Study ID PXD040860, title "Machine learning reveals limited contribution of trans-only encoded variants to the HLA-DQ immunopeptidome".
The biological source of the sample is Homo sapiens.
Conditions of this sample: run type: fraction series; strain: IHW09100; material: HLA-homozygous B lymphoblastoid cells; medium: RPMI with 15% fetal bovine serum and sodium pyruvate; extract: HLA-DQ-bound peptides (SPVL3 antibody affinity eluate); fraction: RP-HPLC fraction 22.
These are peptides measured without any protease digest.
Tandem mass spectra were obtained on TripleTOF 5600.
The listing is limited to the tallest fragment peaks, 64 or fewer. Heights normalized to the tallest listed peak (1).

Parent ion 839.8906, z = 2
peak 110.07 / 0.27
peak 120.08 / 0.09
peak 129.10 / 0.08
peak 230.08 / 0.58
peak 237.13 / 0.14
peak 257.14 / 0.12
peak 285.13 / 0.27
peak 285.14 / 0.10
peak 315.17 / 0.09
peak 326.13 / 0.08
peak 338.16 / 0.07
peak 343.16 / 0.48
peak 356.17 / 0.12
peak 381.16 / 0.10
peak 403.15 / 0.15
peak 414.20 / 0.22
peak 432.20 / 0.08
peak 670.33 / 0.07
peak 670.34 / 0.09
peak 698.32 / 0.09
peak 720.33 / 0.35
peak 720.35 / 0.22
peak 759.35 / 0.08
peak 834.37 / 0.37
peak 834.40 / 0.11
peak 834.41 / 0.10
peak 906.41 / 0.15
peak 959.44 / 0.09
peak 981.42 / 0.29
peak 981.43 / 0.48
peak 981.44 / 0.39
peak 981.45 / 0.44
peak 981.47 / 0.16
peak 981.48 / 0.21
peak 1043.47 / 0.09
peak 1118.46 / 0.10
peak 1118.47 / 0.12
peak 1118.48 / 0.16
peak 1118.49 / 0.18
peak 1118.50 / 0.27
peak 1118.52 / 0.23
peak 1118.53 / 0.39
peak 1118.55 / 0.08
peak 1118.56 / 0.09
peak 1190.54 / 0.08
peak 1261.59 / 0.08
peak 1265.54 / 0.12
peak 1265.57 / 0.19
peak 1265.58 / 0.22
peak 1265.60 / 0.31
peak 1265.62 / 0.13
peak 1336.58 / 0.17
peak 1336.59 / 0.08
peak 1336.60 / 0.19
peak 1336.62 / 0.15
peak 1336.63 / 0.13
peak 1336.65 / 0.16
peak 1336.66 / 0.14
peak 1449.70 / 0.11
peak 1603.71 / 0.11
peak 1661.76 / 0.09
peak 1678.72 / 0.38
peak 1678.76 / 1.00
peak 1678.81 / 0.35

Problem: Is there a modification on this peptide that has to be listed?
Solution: No, none to report.

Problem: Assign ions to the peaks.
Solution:
m/z 720.33: y6
m/z 834.37: y7 +N
m/z 981.44: y8 +F
m/z 1118.50: y9 +H
m/z 1265.57: y10 +F
m/z 1336.60: y11 +A
m/z 1449.70: y12 +I
m/z 230.08: b2 +ND
m/z 343.16: b3 +I
m/z 414.20: b4 +A
m/z 698.32: b6 +FH
m/z 959.44: b8 +FN
m/z 1603.71: b13
m/z 326.13: b3-NH3
m/z 315.17: a3
m/z 670.33: a6
m/z 1678.76: prec
m/z 356.17: internal-AFH
m/z 432.20: internal-FHF
m/z 110.07: immonium H
m/z 120.08: immonium F

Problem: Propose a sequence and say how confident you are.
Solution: NDIAFHFNPRFEDG (0.99)